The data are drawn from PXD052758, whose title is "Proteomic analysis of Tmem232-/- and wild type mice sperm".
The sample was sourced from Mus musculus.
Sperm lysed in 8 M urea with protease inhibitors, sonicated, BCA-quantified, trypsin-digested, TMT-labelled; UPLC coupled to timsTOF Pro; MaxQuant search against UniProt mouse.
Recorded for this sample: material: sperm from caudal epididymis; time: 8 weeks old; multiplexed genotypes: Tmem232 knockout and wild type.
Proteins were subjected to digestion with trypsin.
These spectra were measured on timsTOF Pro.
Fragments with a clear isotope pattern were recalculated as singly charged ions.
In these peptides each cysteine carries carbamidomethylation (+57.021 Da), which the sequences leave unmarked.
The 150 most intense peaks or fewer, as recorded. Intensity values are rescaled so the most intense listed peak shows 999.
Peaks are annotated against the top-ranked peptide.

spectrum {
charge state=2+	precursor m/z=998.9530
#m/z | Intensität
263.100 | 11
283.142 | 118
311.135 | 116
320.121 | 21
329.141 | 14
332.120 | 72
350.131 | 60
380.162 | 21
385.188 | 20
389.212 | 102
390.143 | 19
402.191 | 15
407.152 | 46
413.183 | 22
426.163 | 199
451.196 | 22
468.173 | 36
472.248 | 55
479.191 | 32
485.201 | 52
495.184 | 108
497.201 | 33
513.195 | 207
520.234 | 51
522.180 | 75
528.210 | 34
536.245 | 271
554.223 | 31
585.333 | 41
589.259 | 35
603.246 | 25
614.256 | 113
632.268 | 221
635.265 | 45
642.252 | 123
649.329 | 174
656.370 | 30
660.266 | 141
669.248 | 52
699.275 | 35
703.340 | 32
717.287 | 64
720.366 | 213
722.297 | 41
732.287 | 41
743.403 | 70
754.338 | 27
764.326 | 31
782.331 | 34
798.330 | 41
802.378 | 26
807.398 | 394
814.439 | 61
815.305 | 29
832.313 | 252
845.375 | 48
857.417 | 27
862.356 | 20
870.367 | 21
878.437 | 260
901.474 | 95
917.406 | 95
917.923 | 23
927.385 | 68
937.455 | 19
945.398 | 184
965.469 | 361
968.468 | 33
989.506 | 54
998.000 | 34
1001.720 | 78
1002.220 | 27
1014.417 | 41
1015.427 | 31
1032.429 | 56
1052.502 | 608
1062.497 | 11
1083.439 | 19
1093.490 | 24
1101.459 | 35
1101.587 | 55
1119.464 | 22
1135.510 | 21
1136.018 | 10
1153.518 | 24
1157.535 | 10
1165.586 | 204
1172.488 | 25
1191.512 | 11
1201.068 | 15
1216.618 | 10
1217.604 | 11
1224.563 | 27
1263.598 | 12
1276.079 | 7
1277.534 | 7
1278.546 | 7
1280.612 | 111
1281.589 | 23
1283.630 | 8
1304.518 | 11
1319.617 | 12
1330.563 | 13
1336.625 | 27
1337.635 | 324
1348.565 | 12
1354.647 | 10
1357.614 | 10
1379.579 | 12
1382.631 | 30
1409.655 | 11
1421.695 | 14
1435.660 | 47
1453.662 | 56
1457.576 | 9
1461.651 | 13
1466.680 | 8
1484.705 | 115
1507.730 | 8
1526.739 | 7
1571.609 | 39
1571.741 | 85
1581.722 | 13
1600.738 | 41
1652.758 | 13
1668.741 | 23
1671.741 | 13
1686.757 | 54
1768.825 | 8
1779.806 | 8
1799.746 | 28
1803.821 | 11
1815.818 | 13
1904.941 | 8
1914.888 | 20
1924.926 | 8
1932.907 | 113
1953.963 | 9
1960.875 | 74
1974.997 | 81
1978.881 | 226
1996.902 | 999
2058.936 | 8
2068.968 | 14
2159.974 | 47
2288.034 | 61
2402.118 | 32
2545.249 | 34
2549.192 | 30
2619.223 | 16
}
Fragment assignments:
m/z 389.212: y4
m/z 536.245: y5
m/z 649.329: y6
m/z 720.366: y7
m/z 807.398: y8
m/z 878.437: y9
m/z 965.469: y10
m/z 1052.502: y11
m/z 1165.586: y12
m/z 1280.612: y13
m/z 1337.635: y14
m/z 1484.705: y15
m/z 1571.741: y16
m/z 1686.757: y17
m/z 917.406: y18^2
m/z 311.135: b2
m/z 426.163: b3
m/z 513.195: b4
m/z 660.266: b5
m/z 717.287: b6
m/z 832.313: b7
m/z 945.398: b8
m/z 1032.429: b9
m/z 1119.464: b10
m/z 1277.534: b12
m/z 1348.565: b13
m/z 1461.651: b14
m/z 472.248: y5-CH4SO
m/z 585.333: y6-CH4SO
m/z 656.370: y7-CH4SO
m/z 703.340: y7-NH3
m/z 743.403: y8-CH4SO
m/z 814.439: y9-CH4SO
m/z 901.474: y10-CH4SO
m/z 1101.587: y12-CH4SO
m/z 1216.618: y13-CH4SO
m/z 1263.598: y13-NH3
m/z 1319.617: y14-H2O
m/z 1466.680: y15-H2O
m/z 1507.730: y16-CH4SO
m/z 1668.741: y17-H2O
m/z 1815.818: y18-H2O
m/z 495.184: b4-H2O
m/z 642.252: b5-H2O
m/z 699.275: b6-H2O
m/z 927.385: b8-H2O
m/z 1014.417: b9-H2O
m/z 1101.459: b10-H2O
m/z 1172.488: b11-H2O
m/z 1330.563: b13-H2O
m/z 283.142: a2
m/z 485.201: a4
m/z 632.268: a5
m/z 1996.902: precursor
m/z 263.100: int FD
m/z 320.121: int FGD
m/z 350.131: int FDS
m/z 390.143: int M[Oxidation]GNA
m/z 407.152: int DSFG
m/z 497.201: int FDSF
m/z 1015.427: b9-H2O+i
m/z 1278.546: b12+i
Ranked matches:
1. YFDSFGDLSSASAIM[Oxidation]GNAK [99%]
Chemical formula: C87H129N21O31S; Theoretical neutral mass: 1995.8884 Da; Precursor mass error: +1.5 ppm; Bond coverage: 15 of 18; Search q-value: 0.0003; Observed mass: 1995.891 Da